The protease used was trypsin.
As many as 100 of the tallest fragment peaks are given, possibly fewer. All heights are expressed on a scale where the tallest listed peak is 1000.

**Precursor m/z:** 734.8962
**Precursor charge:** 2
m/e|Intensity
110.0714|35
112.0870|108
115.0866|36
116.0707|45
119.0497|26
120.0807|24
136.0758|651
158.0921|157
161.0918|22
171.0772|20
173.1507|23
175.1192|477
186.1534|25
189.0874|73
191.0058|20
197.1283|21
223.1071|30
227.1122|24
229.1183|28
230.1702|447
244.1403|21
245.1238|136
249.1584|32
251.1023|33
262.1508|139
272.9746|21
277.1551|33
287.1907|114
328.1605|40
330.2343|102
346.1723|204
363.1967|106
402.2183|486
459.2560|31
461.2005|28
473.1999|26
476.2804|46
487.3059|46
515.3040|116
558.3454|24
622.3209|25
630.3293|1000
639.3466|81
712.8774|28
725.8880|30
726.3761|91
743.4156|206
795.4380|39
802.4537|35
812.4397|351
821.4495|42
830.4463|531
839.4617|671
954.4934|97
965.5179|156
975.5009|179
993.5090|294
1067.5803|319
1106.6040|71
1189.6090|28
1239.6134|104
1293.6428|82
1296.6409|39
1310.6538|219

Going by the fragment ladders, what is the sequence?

The precursor is at m/z 734.8962, its charge is 2+, and its neutral mass is 1467.778 Da.

y series, C-terminal residue first, counted from water plus a proton (19.018):
y1 175.1192: +156.1014 = R
y2 262.1508: +87.0316 = S
y3 363.1967: +101.0459 = T
y4 476.2804: +113.0837 = L/I
y5 639.3466: +163.0662 = Y
y6 726.3761: +87.0295 = S
y7 839.4617: +113.0856 = L/I
y8 954.4934: +115.0317 = D
y9 1067.5803: +113.0869 = L/I
Intact peptide (MH+) less the final y ion: 401.20 = a mass that would fit D + G, after taking off the terminal +229.16

The b ladder begins at 1.007 (a proton) and is read from the N-terminus:
b1 287.1907: +286.1834 = G with the terminal +229.16
b2 402.2183: +115.0276 = D
b3 515.3040: +113.0857 = L/I
b4 630.3293: +115.0253 = D
b5 743.4156: +113.0863 = L/I
b6 830.4463: +87.0307 = S
b7 993.5090: +163.0627 = Y
b8 1106.6040: +113.0950 = L/I
Subtracting water and the last b ion from MH+: 344.17 = an unassigned stretch

The matched peptide reads [+229.1629]-GDLDISYITSR and has a calculated mass of 1467.777 Da. The steps do not tell L from I, so the letters chosen there are not shown by the ladders.

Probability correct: 0.99
Peak assignments: 112.09 -> imm. R-NH3, 136.08 -> imm. Y, 158.09 -> y1-NH3, 161.09 -> internal-TS-CO, 171.08 -> internal-TS-H2O, 175.12 -> y1, 189.09 -> internal-TS, 223.11 -> internal-SY-CO, 229.12 -> internal-DL, 230.17 -> cleaved tag, 244.14 -> y2-H2O, 245.12 -> y2-NH3, 249.16 -> internal-YI-CO, 251.10 -> internal-SY, 262.15 -> y2, 277.16 -> internal-YI, 287.19 -> b1, 346.17 -> y3-NH3, 363.20 -> y3, 402.22 -> b2, 459.26 -> y4-NH3, 476.28 -> y4, 487.31 -> a3, 515.30 -> b3, 622.32 -> y5-NH3, 630.33 -> b4, 639.35 -> y5, 725.89 -> parent-H2O^2, 726.38 -> y6, 743.42 -> b5, 802.45 -> a6, 812.44 -> b6-H2O, 821.45 -> y7-H2O, 830.45 -> b6, 839.46 -> y7, 954.49 -> y8, 965.52 -> a7, 975.50 -> b7-H2O, 993.51 -> b7, 1067.58 -> y9, 1106.60 -> b8